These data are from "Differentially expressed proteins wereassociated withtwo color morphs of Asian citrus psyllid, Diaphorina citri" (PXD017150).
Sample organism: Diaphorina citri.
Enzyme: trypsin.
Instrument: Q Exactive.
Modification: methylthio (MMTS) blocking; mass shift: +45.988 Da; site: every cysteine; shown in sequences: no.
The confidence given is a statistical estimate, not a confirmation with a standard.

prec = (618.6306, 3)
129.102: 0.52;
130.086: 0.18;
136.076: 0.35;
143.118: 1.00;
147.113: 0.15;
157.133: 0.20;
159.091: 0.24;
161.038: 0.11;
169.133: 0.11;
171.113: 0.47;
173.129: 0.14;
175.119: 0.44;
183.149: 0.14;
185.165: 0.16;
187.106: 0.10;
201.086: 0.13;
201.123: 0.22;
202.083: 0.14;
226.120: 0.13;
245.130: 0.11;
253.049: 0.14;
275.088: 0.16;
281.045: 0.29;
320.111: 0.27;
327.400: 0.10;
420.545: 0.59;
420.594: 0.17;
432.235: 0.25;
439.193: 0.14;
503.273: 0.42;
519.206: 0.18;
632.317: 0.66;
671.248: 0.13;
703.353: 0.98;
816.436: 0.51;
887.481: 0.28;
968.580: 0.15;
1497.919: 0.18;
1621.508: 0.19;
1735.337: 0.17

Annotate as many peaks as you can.
175.119 y1 +R
432.235 y3 +WA
503.273 y4 +A
632.317 y5 +E
703.353 y6 +A
816.436 y7 +I
887.481 y8 +A
171.113 b2 +AV
320.111 b3 +C
143.118 a2
173.129 int(LS-CO)
201.086 int(AE)
201.123 int(LS)
202.083 int(SN)
245.130 int(ML)
253.049 int(CM-CO)
281.045 int(CM)
159.091 imm W

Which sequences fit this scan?
AVCMLSNTTAIAEAWAR
Reliability: 99%

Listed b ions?
b2 and b3.

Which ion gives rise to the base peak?
It is a2 at m/z 143.118: the first 2 residues (AV), charge 1+, minus CO.